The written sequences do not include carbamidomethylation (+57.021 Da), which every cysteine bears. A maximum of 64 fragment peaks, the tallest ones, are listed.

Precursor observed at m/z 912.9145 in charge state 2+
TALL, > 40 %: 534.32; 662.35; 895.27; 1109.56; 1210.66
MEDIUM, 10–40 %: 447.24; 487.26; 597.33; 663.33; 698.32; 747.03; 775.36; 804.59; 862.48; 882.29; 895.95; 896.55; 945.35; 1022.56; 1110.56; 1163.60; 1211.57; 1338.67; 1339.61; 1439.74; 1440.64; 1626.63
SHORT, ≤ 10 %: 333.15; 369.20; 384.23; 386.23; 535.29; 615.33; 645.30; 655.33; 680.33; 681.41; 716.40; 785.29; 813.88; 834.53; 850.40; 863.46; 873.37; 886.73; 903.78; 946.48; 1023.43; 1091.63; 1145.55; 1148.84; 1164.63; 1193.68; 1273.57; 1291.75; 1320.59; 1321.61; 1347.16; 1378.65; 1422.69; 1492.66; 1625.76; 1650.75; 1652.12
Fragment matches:
333.15 → y3 +ASR
447.24 → y4 +N
534.32 → y5 +S
662.35 → y6 +Q
775.36 → y7 +I
862.48 → y8 +S
1022.56 → y9 +C
1109.56 → y10 +S
1210.66 → y11 +T
1338.67 → y12 +Q
1439.74 → y13 +T
1625.76 → y15 +DA
386.23 → b4
487.26 → b5 +T
615.33 → b6 +Q
716.40 → b7 +T
1163.60 → b11
1291.75 → b12 +Q
1378.65 → b13 +S
1492.66 → b14 +N
1650.75 → b16 +AS
645.30 → y6-17
1091.63 → y10-18
1193.68 → y11-17
1320.59 → y12-18
1321.61 → y12-17
1422.69 → y13-17
747.03 → y14-18^2
804.59 → y15-18^2
369.20 → b4-17
597.33 → b6-18
698.32 → b7-18
945.35 → b9-18
1145.55 → b11-18
1273.57 → b12-18
535.29 → y5 13C
663.33 → y6 13C
863.46 → y8 13C
1023.43 → y9 13C
1110.56 → y10 13C
1164.63 → b11 13C
1211.57 → y11 13C
1339.61 → y12 13C
1440.64 → y13 13C
Best candidate: AQDATQTSCSIQSNASR
Probability correct: 99%
Modifications: only the fixed ones
Elemental formula: C69H117N25O31S
Theoretical neutral mass: 1823.8068 Da
Error: +4.2 ppm
Explained intensity: 79%
Bonds covered: 13 of 16
Species: Canis lupus

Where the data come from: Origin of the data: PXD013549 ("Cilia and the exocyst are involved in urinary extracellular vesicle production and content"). Sample origin: Canis lupus familiaris. EVs from conditioned medium isolated by differential ultracentrifugation (143,000 x g); reduced, alkylated, trypsin-digested with deoxycholate, Strata-X cleanup; nano-LC C18 5–50% acetonitrile gradient on Orbitrap Elite. Sample conditions: strain: MDCK; material: extracellular vesicles from conditioned medium; medium: MEM with 5% exosome-depleted FBS; extract: ultracentrifugation pellet, tryptic digest. Proteins were subjected to digestion with trypsin. Acquisition was done on LTQ Orbitrap Elite. Fragment tolerance: 0.5 m/z.